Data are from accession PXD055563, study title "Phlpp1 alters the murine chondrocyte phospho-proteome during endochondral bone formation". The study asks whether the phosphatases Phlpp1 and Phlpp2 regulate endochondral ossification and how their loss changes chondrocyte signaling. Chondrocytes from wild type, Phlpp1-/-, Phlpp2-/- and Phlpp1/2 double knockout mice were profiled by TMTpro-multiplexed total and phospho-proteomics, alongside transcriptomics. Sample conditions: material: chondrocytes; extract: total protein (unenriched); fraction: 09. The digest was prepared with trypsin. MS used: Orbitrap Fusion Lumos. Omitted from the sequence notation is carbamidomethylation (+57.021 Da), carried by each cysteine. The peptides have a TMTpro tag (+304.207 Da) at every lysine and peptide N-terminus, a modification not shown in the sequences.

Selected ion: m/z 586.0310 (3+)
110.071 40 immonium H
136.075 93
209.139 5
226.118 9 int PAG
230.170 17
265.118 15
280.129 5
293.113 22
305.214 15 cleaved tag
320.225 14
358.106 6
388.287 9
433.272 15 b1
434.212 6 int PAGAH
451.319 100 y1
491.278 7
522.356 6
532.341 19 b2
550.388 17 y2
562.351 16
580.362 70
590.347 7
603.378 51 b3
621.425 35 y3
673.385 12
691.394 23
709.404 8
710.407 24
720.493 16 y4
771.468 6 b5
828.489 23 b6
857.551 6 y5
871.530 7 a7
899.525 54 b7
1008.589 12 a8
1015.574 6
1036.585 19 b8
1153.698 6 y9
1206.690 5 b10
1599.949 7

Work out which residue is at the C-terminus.
Lysine (K)

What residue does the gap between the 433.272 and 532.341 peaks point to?
For a gap of 99.069, the match is valine (V), with residue mass 99.068.

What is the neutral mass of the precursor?
In daltons, 1755.071, from (m/z − 1.00728) × 3.

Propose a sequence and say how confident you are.
QVAPAGAHVAVK (99%)